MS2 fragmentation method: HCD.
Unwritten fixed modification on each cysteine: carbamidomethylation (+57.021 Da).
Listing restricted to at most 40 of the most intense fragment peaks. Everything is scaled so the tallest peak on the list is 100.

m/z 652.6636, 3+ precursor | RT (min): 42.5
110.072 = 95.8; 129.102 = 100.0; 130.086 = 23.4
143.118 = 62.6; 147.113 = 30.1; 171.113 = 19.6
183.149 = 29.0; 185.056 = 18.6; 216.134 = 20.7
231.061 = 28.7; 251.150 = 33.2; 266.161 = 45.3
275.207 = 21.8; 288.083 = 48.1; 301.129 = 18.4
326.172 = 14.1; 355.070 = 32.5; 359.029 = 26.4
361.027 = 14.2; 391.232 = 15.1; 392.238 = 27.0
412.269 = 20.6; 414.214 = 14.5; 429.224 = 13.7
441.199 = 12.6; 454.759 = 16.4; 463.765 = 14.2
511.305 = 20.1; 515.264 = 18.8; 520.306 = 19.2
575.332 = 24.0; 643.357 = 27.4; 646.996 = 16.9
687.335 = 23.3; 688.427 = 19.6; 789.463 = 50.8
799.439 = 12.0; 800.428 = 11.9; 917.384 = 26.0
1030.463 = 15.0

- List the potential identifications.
  DDGASKLDDLHTLYHKK [very strong]

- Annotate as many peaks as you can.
  Imm-H (110.072) | y(1)-18 (129.102) | y(1)-17 (130.086) | y(1) (147.113) | internal-SK (216.134) | b(2) (231.061) | internal-LH (251.150) | internal-HK (266.161) | y(2) (275.207) | b(3) (288.083) | internal-YH (301.129) | y(3) (412.269) | internal-LYH (414.214) | internal-YHK (429.224) | y(7)-18(2+) (454.759) | y(7)(2+) (463.765) | y(8)-18(2+) (511.305) | internal-HTLY (515.264) | y(8)(2+) (520.306) | y(4) (575.332) | prec-17(3+) (646.996) | b(7) (687.335) | y(6) (789.463) | y(13)(2+) (799.439) | b(9) (917.384) | b(10) (1030.463)

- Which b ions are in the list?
  b2, b3, b7, b9 and b10.

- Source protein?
  Golgi-associated PDZ and coiled-coil motif-containing protein (GOPC, Q9HD26), residues 444 to 460.